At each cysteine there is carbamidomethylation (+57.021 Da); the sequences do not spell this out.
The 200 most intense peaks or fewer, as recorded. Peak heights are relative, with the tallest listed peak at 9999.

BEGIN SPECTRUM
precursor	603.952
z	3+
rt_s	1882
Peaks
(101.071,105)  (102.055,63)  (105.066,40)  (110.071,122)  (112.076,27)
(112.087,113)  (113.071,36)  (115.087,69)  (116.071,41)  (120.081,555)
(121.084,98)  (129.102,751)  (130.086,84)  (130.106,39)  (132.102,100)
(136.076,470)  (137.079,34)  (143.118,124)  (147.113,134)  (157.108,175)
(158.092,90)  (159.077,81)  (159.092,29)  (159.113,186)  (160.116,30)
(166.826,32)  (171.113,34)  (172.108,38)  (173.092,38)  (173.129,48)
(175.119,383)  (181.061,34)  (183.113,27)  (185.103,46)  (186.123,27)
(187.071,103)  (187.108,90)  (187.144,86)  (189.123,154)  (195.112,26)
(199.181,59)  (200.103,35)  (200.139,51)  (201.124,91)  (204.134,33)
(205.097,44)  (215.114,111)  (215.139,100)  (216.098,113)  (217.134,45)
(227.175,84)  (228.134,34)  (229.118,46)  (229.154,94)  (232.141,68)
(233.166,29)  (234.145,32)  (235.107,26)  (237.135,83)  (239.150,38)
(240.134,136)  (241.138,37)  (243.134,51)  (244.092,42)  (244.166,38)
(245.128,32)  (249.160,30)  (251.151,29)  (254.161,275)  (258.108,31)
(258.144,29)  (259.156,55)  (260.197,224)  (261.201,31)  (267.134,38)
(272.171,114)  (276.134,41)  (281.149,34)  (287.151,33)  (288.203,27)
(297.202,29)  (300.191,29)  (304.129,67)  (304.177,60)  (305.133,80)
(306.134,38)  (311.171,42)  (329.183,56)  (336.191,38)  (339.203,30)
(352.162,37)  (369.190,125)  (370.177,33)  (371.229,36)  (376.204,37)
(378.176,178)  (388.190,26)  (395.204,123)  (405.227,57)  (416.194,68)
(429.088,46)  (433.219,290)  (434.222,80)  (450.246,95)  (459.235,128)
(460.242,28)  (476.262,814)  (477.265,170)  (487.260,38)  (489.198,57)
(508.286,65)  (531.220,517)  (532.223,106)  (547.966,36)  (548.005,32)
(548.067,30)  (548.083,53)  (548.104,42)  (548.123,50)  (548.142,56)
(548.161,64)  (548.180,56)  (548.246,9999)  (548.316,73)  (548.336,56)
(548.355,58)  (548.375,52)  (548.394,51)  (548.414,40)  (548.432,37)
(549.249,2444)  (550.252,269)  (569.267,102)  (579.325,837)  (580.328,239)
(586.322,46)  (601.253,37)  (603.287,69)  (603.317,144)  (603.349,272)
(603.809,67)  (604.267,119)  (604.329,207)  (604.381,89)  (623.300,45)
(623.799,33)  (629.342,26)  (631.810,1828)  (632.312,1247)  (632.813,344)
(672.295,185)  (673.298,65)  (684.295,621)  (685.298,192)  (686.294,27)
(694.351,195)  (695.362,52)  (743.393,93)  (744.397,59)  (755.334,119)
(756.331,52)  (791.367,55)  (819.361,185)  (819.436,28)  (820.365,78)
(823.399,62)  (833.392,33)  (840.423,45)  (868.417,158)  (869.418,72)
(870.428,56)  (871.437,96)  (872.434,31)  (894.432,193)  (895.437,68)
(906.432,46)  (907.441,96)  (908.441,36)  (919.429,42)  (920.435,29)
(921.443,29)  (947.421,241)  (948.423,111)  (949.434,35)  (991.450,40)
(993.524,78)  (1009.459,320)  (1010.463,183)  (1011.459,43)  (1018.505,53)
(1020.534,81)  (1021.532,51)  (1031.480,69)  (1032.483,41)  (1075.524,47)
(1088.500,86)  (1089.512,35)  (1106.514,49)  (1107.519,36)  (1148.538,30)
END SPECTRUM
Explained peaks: 175.12 [y1 +R]; 232.14 [y2 +G]; 395.20 [y3 +Y]; 508.29 [y4 +I]; 579.33 [y5 +A]; 694.35 [y6 +D]; 823.40 [y7 +E]; 894.43 [y8 +A]; 1009.46 [y9 +D]; 631.81 [y11^2 +PR]; 304.18 [b2 +RF]; 433.22 [b3 +E]; 548.25 [b4 +D]; 157.11 [y1-H2O]; 158.09 [y1-NH3]; 215.11 [y2-NH3]; 378.18 [y3-NH3]; 991.45 [y9-H2O]; 1148.54 [y10-NH3]; 623.30 [y11-NH3^2]; 287.15 [b2-NH3]; 416.19 [b3-NH3]; 531.22 [b4-NH3]; 405.23 [a3]; 159.08 [int DA-CO]; 187.07 [int DA]; 254.16 [int PR]; 369.19 [int DPR]; 489.20 [int FEDP]; 569.27 [int PRDAE]; 684.30 [int PRDAED]; 102.06 [imm E]; 112.09 [imm R-NH3]; 120.08 [imm F]; 136.08 [imm Y]; 121.08 [imm F+i]; 137.08 [imm Y+i]; 434.22 [b3+i]; 532.22 [b4-NH3+i]; 580.33 [y5+i]; 623.80 [y11-NH3^2+i]; 632.31 [y11^2+i]; 632.81 [y11^2+2i]; 685.30 [int PRDAED+i]; 895.44 [y8+i]; 1010.46 [y9+i]; 1011.46 [y9+2i]
Call: RFEDPRDAEDAIYGR (99%)
Modifications: none; Molecular formula: C77H116N24O27; Calculated monoisotopic mass: 1808.8442 Da; Matched intensity: 60%; Backbone bonds with an ion: 12 of 14; Order not fixed by the main ion series: R1-F2, P5-R6

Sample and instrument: The analysed material came from Homo sapiens. Sample conditions: clinical group: histologically normal; time: adult; material: B cells; extract: basic reversed-phase peptide fractionation; method: basic reversed-phase fractionation, LTQ Orbitrap Velos; fraction: 17. The fragmentation method was HCD.